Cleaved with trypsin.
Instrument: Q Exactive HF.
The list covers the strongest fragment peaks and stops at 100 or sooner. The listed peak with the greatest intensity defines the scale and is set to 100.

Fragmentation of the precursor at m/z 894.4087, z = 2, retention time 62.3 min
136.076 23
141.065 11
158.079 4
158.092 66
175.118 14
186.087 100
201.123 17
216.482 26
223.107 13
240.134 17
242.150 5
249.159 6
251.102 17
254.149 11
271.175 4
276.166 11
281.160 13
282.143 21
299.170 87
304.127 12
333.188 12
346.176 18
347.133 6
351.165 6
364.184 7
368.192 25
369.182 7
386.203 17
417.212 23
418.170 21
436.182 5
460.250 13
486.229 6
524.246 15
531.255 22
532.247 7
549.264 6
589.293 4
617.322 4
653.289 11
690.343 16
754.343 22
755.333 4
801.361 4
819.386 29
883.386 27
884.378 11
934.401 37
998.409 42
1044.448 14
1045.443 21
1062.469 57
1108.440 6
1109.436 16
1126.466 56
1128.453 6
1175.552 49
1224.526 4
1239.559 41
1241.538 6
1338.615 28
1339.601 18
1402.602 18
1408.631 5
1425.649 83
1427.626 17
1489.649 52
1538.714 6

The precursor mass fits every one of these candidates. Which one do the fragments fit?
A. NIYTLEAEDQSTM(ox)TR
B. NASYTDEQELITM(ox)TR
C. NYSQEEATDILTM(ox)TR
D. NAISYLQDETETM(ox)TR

Candidate D, NAISYLQDETETM(ox)TR.

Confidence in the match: confident
Identified fragments:
immonium Y: 136.076
a2: 158.092
y1: 175.118
b2: 186.087
IS internal: 201.123
SY-CO internal: 223.107
LQ internal: 242.150
SY internal: 251.102
a3: 271.175
y2: 276.166
b3-H2O: 281.160
b3-NH3: 282.143
b3: 299.170
ISY-H2O internal: 346.176
ISY internal: 364.184
b4-H2O: 368.192
b4-NH3: 369.182
b4: 386.203
y4-CH4SO: 460.250
y4: 524.246
b5-H2O: 531.255
b5: 549.264
y5-CH4SO: 589.293
y5: 653.289
y6-CH4SO: 690.343
y6: 754.343
y7-CH4SO: 819.386
y7: 883.386
y8: 998.409
y9-CH4SO: 1062.469
y9-NH3: 1109.436
y9: 1126.466
y10-CH4SO: 1175.552
y10: 1239.559
y11-CH4SO: 1338.615
y11: 1402.602
y12-CH4SO: 1425.649
y12: 1489.649